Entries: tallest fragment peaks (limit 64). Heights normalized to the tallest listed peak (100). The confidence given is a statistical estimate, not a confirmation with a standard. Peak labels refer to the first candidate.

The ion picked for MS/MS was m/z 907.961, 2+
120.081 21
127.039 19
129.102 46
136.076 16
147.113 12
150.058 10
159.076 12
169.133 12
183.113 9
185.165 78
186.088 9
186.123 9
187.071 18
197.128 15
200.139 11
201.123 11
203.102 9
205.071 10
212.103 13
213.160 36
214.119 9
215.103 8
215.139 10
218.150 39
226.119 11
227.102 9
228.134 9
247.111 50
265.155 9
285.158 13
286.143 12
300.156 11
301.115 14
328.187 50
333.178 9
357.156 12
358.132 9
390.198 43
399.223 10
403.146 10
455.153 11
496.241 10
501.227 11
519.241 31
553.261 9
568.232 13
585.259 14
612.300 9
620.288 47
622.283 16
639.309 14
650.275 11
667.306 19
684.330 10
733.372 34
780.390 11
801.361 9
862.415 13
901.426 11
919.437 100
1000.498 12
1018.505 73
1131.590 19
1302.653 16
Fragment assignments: y1 +K at 147.113, y2 +A at 218.150, y3 +D at 333.178, y4 +G at 390.198, y5 +E at 519.241, y6 +T at 620.288, y7 +L at 733.372, y8 +E at 862.415, y9 +G at 919.437, y10 +V at 1018.505, y11 +I at 1131.590, y13 +GN at 1302.653, b2 +LV at 213.160, b3 +D at 328.187, b4 +A at 399.223, b7 +NGN at 684.330, y1-H2O at 129.102, y2-H2O at 200.139, y2-NH3 at 201.123, y5-H2O at 501.227, y9-H2O at 901.426, y10-H2O at 1000.498, b5-NH3 at 496.241, b6-NH3 at 553.261, b7-NH3 at 667.306, b8-NH3 at 780.390, a2 at 185.165, int DA-CO at 159.076, int AN at 186.088, int DA at 187.071, int LT-H2O at 197.128, int VD at 215.103, int LT at 215.139, int NI at 228.134, int GNI at 285.158, int GEL at 300.156, int DAN at 301.115, int TEGD at 403.146
Sequence: LVDANGNIVGELTEGDAK
P(correct): 0.99
Mods: none
Chemical formula: C76H127N21O30
Monoisotopic mass: 1813.9058 Da
Bond coverage: 15 of 17
Observed mass: 1813.907 Da
Residues whose order the peaks leave open: L1-V2, G6-N7

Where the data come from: The study profiles surface-exposed and secreted proteins of allergenic fungal conidia by trypsin shaving, comparing the Aspergillus fumigatus surface proteome across growth temperatures and germination stages, and extends the comparison to Alternaria alternata, Penicillium rubens and Cladosporium herbarum. Recorded for this sample: organism: Alternaria alternata; material: resting conidia. The protein sample was treated with trypsin for digestion. Acquired on Q Exactive.